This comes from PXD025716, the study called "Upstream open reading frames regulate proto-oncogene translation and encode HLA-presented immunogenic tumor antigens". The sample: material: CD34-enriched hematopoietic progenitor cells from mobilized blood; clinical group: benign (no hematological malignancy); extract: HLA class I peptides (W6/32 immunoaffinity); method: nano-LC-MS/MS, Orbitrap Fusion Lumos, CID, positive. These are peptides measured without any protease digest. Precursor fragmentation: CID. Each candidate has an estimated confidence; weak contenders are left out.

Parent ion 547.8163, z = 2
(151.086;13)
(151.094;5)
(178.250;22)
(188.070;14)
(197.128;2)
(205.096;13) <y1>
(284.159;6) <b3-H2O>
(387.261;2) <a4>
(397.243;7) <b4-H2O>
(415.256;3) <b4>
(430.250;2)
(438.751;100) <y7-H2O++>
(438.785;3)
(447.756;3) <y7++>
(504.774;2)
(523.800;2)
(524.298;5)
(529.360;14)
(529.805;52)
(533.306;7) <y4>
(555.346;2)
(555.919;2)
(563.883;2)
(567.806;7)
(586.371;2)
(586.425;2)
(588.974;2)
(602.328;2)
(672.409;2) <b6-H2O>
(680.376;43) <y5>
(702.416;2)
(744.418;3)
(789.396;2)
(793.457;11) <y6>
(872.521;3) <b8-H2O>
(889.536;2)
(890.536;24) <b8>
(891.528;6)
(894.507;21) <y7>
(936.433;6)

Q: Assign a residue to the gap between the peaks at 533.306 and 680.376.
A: The gap is 147.070, which matches phenylalanine (F), residue mass 147.068.

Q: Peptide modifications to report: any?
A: Nope.

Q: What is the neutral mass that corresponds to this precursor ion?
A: Computed: 1093.618 Da. Method: (m/z − 1.00728) × 2.

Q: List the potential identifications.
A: ISTIFKSLW
Conf.: very strong

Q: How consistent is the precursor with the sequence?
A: Theoretical m/z 547.8159; mass error +0.8 ppm.

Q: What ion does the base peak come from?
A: Ion: y7-H2O++. m/z: 438.751. Corresponds to the last 7 residues (TIFKSLW), charge 2+ after loss of water.

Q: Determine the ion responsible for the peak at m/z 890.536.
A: It is b8 at m/z 890.536: the first 8 residues (ISTIFKSL), charge 1+.